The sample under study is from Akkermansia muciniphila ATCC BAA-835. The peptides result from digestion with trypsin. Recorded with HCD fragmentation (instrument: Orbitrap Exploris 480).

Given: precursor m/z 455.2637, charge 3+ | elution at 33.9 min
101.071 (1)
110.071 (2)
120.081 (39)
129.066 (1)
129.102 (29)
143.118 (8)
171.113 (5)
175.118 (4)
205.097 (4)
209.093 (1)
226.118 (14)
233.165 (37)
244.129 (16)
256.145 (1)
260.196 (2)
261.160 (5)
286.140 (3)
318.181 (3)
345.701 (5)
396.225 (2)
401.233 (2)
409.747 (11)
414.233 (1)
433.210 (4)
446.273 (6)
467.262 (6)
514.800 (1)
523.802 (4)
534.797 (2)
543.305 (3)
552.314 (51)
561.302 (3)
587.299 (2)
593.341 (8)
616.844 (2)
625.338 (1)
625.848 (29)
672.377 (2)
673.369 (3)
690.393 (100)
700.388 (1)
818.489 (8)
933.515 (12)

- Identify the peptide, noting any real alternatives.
  LFGLDKPFGTIR, probability 99%

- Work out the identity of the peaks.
  immonium F at 120.081 | internal GL-CO at 143.118 | internal GL at 171.113 | y1 at 175.118 | internal FG at 205.097 | a2 at 233.165 | internal DK at 244.129 | b2 at 261.160 | internal GLD at 286.140 | b3 at 318.181 | y6^2 at 345.701 | y7-NH3^2 at 401.233 | y7^2 at 409.747 | internal GLDK at 414.233 | internal FGLD at 433.210 | y4 at 446.273 | y8^2 at 467.262 | y9-H2O^2 at 514.800 | y9^2 at 523.802 | y10-H2O^2 at 543.305 | y10^2 at 552.314 | y5 at 593.341 | y11-H2O^2 at 616.844 | y11^2 at 625.848 | y6-H2O at 672.377 | y6-NH3 at 673.369 | y6 at 690.393 | y7 at 818.489 | y8 at 933.515

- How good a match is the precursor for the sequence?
  The m/z should be 455.2626 in theory, so the error is +2.4 ppm.

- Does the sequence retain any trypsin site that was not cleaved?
  None present.

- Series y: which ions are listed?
  y1, y4, y5, y6, y7, y8, y9, y10 and y11.